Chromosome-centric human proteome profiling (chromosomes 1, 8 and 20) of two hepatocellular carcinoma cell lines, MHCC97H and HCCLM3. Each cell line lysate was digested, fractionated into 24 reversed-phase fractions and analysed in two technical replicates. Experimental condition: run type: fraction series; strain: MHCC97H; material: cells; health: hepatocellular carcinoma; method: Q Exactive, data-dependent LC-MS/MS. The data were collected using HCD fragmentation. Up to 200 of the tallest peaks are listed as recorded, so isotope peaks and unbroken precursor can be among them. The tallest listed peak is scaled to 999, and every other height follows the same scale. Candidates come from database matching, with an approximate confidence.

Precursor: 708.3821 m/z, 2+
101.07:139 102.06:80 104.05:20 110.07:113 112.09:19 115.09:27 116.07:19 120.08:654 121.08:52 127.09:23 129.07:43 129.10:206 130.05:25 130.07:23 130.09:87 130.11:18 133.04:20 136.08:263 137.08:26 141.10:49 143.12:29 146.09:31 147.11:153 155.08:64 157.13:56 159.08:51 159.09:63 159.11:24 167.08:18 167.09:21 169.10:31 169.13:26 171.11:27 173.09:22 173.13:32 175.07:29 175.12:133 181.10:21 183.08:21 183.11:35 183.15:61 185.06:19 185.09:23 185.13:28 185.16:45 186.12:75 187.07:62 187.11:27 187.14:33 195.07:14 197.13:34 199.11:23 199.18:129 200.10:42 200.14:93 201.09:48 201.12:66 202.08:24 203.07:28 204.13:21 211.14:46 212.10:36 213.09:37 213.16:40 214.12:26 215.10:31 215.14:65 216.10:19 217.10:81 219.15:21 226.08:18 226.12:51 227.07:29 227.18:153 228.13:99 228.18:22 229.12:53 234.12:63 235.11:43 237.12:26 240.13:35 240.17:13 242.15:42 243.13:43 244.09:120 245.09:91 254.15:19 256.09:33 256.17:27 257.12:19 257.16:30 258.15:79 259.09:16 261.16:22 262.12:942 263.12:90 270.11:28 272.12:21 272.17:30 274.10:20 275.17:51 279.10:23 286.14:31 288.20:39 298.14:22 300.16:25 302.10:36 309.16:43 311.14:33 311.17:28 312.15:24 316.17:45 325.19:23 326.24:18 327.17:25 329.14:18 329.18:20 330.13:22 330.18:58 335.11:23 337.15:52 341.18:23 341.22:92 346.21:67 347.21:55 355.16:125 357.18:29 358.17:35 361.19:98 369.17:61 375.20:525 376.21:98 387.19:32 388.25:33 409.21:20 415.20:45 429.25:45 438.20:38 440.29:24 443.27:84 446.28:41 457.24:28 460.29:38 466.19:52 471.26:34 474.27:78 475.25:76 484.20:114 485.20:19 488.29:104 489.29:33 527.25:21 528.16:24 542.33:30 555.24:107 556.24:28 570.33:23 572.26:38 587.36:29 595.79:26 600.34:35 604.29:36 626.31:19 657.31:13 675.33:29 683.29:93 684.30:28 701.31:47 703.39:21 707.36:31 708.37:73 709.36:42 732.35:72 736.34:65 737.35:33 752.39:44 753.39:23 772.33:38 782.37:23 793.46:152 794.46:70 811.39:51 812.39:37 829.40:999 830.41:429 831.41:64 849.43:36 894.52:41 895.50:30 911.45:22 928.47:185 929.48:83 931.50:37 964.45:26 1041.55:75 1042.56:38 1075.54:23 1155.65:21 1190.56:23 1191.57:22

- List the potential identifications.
  FNILVPGAEEAQK
How sure: confident, 99%

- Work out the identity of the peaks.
  147.11: y1
275.17: y2
346.21: y3
475.25: y4
675.33: y6
732.35: y7
829.40: y8
415.20: y8++
928.47: y9
1041.55: y10
262.12: b2
375.20: b3
488.29: b4
587.36: b5
129.10: y1-H2O
130.09: y1-NH3
257.16: y2-H2O
258.15: y2-NH3
329.18: y3-NH3
457.24: y4-H2O
811.39: y8-H2O
911.45: y9-NH3
358.17: b3-NH3
471.26: b4-NH3
570.33: b5-NH3
234.12: a2
460.29: a4
127.09: int(PG-CO)
129.07: int(GA)
155.08: int(PG)
169.13: int(VP-CO)
173.09: int(AE-CO)
183.08: int(AE-H2O)
185.16: int(LV-CO)
197.13: int(VP)
199.18: int(IL-CO)
200.10: int(AQ)
200.14: int(NI-CO)
201.09: int(AE)
213.16: int(LV)
226.12: int(PGA)
227.18: int(IL)
228.13: int(NI)
254.15: int(VPG)
259.09: int(EE)
311.14: int(EAQ-H2O)
325.19: int(VPGA)
326.24: int(ILV)
329.14: int(EAQ)
330.13: int(AEE)
341.22: int(NIL)
355.16: int(PGAE)
440.29: int(NILV)
484.20: int(PGAEE)
555.24: int(PGAEEA)
101.07: immonium Q
102.06: immonium E
120.08: immonium F
121.08: immonium F 13C
228.18: int(IL) 13C
263.12: b2 13C
376.21: b3 13C
489.29: b4 13C
556.24: int(PGAEEA) 13C
830.41: y8 13C
831.41: y8 13C2
929.48: y9 13C
1042.56: y10 13C

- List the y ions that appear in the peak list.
  y1, y2, y3, y4, y6, y7, y8, y9 and y10.

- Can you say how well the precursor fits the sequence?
  From the calculated m/z, 708.3801, an error of +2.8 ppm follows.

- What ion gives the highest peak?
  The m/z 829.40 peak is y8, meaning the last 8 residues (PGAEEAQK), charge 1+.